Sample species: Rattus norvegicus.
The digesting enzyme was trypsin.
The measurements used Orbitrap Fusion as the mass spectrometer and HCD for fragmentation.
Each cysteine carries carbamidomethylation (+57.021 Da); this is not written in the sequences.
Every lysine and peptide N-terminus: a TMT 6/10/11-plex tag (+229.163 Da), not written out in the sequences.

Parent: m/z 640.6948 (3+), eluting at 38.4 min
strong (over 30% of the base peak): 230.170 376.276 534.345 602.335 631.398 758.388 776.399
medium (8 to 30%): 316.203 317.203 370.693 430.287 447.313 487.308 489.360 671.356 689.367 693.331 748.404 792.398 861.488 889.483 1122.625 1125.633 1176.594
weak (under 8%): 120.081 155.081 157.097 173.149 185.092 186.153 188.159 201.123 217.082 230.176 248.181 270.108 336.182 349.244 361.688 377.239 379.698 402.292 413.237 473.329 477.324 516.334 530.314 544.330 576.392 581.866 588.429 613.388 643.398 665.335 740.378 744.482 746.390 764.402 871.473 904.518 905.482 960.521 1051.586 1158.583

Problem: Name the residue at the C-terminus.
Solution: Lysine, K.

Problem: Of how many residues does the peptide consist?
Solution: Its length is 15 residues.

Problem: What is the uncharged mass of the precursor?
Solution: The neutral mass is 1919.063 Da, from (m/z − 1.00728) × 3.

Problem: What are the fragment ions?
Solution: 376.276 [y1+ +K], 447.313 [y2+ +A], 534.345 [y3+ +S], 631.398 [y4+ +P], 316.203 [y4++], 744.482 [y5+ +L], 317.203 [b1+ +S], 430.287 [b2+ +L], 487.308 [b3+ +G], 602.335 [b4+ +D], 689.367 [b5+ +S], 776.399 [b6+ +S], 889.483 [b7+ +L], 960.521 [b8+ +A], 1176.594 [b10+ +TD], 516.334 [y3-H2O+], 613.388 [y4-H2O+], 671.356 [b5-H2O+], 758.388 [b6-H2O+], 871.473 [b7-H2O+], 1158.583 [b10-H2O+], 402.292 [a2+], 748.404 [a6+], 861.488 [a7+], 157.097 [int. PS-CO], 185.092 [int. PS], 201.123 [int. SL], 217.082 [int. TD], 230.170 [whole tag]

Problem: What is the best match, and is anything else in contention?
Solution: SLGDSSLATDLPSAK
Assignment confidence: high
Alternatives: n/a

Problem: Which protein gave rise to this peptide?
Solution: Ankyrin 2 (Ank2, F1M5N3), residues 3938 to 3952.

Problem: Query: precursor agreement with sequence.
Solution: The theoretical value, m/z 640.6945, yields a relative error of +0.4 ppm.

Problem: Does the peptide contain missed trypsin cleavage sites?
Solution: Missed sites: 0.